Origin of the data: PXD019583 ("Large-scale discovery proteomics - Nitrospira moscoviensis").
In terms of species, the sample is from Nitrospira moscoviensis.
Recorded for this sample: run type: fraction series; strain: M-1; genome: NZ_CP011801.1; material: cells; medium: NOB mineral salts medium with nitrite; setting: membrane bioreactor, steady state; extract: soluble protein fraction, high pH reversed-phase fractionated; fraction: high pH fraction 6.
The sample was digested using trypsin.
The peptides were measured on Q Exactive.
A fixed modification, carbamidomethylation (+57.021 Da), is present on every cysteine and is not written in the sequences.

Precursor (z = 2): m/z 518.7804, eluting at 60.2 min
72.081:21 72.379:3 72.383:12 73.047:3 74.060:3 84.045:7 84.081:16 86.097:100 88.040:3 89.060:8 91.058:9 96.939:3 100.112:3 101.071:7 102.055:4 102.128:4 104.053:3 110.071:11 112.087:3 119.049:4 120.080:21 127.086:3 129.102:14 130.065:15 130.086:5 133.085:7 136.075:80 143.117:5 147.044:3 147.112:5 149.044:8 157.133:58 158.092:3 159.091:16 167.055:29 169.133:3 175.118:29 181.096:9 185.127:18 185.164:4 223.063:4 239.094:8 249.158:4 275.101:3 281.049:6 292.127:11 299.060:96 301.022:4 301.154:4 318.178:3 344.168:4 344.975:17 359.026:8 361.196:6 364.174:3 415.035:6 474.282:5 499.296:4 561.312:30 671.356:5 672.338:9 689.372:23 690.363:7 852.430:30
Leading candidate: ALYQSLWR (near certain)
PTMs: none; Calculated monoisotopic mass: 1035.5502 Da; Precursor mass error: -3.8 ppm; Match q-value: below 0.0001; Protein match: Putative ABC transporter, permease component (NITMOv2_0969, A0A0K2G8X3); Location: 673-680; Organism: Nitrospira moscoviensis; Precursor neutral mass: 1035.546 Da
Peaks accounted for:
72.081 21 ?
72.379 3 ?
72.383 12 ?
73.047 3 ?
74.060 3 ?
84.045 7 immonium Q-17
84.081 16 ?
86.097 100 immonium L/I
88.040 3 ?
89.060 8 ?
91.058 9 ?
96.939 3 ?
100.112 3 ?
101.071 7 immonium Q
102.055 4 ?
102.128 4 ?
104.053 3 ?
110.071 11 ?
112.087 3 immonium R-17
119.049 4 ?
120.080 21 ?
127.086 3 ?
129.102 14 ?
130.065 15 ?
130.086 5 ?
133.085 7 ?
136.075 80 immonium Y
143.117 5 ?
147.044 3 ?
147.112 5 ?
149.044 8 ?
157.133 58 a(2)
158.092 3 y(1)-17
159.091 16 immonium W
167.055 29 ?
169.133 3 ?
175.118 29 y(1)
181.096 9 ?
185.127 18 b(2)
185.164 4 ?
223.063 4 ?
239.094 8 ?
249.158 4 ?
275.101 3 ?
281.049 6 ?
292.127 11 int(YQ)
299.060 96 ?
301.022 4 ?
301.154 4 ?
318.178 3 ?
344.168 4 y(2)-17
344.975 17 ?
359.026 8 ?
361.196 6 y(2)
364.174 3 ?
415.035 6 ?
474.282 5 y(3)
499.296 4 ?
561.312 30 y(4)
671.356 5 y(5)-18
672.338 9 y(5)-17
689.372 23 y(5)
690.363 7 ?
852.430 30 y(6)